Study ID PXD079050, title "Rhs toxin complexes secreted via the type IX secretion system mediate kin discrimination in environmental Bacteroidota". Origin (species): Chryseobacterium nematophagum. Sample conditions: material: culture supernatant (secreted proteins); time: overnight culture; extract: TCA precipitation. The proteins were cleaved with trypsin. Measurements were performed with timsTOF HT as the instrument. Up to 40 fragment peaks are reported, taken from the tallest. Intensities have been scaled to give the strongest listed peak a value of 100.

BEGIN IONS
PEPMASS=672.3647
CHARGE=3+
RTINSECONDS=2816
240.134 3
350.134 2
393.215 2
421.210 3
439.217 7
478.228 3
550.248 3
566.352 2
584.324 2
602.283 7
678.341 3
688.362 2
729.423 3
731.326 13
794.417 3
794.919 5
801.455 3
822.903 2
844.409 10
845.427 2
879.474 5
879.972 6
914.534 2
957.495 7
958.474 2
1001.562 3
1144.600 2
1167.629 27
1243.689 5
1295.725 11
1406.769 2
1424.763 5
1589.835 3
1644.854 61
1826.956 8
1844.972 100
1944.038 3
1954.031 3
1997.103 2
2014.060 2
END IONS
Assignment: AVSLGYEKPLLLEYYEK
Estimated probability: 0.99
Mods: none; Chemical formula: C96H147N19O28; Mass error: +3.0 ppm; Explained intensity: 88%; Bonds covered: 13 of 16; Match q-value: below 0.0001; Precursor neutral mass: 2014.072 Da; Residues the ladder does not order: P9-L10, Y15-K17
Fragment assignments: 439.217 = y3 | 602.283 = y4 | 731.326 = y5 | 844.409 = y6 | 957.495 = y7 | 1167.629 = y9 | 584.324 = y9²⁺ | 1295.725 = y10 | 1424.763 = y11 | 794.417 = y12²⁺ | 1644.854 = y13 | 879.474 = y14²⁺ | 1844.972 = y15 | 1944.038 = y16 | 421.210 = y3-H2O | 1406.769 = y11-H2O | 1826.956 = y15-H2O | 240.134 = b3-H2O | 350.134 = internal GYE | 478.228 = internal GYEK | 566.352 = internal PLLLE | 729.423 = internal PLLLEY | 794.919 = y12²⁺ 13C | 879.972 = y14²⁺ 13C